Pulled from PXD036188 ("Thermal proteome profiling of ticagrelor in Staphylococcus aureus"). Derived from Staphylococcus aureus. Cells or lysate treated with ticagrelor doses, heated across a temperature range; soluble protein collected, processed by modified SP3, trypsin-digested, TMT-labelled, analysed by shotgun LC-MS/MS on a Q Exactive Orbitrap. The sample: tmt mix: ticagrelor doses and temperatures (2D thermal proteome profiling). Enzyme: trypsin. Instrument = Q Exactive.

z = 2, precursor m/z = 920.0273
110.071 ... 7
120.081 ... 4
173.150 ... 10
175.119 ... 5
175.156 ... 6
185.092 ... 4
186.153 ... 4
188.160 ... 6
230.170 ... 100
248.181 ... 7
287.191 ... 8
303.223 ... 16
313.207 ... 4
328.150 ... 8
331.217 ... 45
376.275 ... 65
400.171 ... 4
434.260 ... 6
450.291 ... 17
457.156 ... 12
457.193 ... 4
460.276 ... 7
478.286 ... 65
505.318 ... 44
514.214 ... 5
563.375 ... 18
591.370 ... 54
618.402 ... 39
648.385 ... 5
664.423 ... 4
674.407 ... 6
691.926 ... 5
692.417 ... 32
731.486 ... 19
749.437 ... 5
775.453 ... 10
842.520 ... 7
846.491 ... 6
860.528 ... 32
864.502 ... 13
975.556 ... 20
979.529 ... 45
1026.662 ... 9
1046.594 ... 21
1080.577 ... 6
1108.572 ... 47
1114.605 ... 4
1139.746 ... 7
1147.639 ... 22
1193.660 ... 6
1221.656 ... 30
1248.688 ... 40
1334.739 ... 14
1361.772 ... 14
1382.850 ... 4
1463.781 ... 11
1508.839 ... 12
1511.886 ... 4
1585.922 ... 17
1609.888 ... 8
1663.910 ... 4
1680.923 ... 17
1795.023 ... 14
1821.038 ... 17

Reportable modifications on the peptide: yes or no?
Yes, it carries a TMT 6/10/11-plex tag on the N-terminus and a TMT 6/10/11-plex tag on K12.

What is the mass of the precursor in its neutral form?
Neutral mass = 2 × (m/z − 1.00728) = 1838.040 Da.

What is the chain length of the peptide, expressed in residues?
12 residues.

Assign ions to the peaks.
  376.275 y(1)+
  505.318 y(2)+
  618.402 y(3)+
  731.486 y(4)+
  860.528 y(5)+
  975.556 y(6)+
  1046.594 y(7)+
  1147.639 y(8)+
  1248.688 y(9)+
  1361.772 y(10)+
  1508.839 y(11)+
  331.217 b(1)+
  478.286 b(2)+
  591.370 b(3)+
  692.417 b(4)+
  864.502 b(6)+
  979.529 b(7)+
  1108.572 b(8)+
  1221.656 b(9)+
  1334.739 b(10)+
  1463.781 b(11)+
  842.520 y(5)-H2O+
  460.276 b(2)-H2O+
  674.407 b(4)-H2O+
  775.453 b(5)-H2O+
  846.491 b(6)-H2O+
  303.223 a(1)+
  450.291 a(2)+
  563.375 a(3)+
  664.423 a(4)+
  1080.577 a(8)+
  1193.660 a(9)+
  120.081 immonium F
  230.170 intact tag

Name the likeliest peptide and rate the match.
(tmt)-TFITTADEIIEK(tmt) - almost certain

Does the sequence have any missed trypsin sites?
Count: 0.